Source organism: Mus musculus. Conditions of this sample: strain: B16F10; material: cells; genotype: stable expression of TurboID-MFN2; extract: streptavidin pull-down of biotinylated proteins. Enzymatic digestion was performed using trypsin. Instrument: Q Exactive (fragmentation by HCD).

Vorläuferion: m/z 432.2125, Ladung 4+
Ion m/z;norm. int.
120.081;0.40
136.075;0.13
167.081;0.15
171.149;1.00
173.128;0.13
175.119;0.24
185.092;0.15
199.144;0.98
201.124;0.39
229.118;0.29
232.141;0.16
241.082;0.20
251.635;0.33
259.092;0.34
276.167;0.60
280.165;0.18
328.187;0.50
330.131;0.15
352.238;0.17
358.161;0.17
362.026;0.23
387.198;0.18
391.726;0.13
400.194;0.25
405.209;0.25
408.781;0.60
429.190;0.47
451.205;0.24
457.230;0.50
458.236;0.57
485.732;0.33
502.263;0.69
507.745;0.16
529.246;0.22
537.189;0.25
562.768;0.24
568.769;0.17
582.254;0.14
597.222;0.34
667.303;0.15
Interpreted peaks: 175.119 (y1 +R) | 276.167 (y2 +T) | 405.209 (y3 +E) | 502.263 (y4 +P) | 251.635 (y4(2+)) | 451.205 (y7(2+) +FLD(al)) | 507.745 (y8(2+) +I) | 199.144 (b2 +VV) | 328.187 (b3 +E) | 457.230 (b4 +E) | 387.198 (y3-H2O) | 171.149 (a2) | 167.081 (int(PS-H2O)) | 173.128 (int(SI-CO)) | 185.092 (int(PS)) | 201.124 (int(SI)) | 229.118 (int(VE)) | 241.082 (int(EE-H2O)) | 259.092 (int(EE)) | 330.131 (int(EEA)) | 358.161 (int(VEE)) | 120.081 (immonium F)
Shortlist:
1. VVEEAPSIFLDPETR with an aluminium ion in place of three protons (+23.958 Da) (unlocalised) (confidence 0.90)
Organism: Mus musculus; Measured neutral mass: 1724.821 Da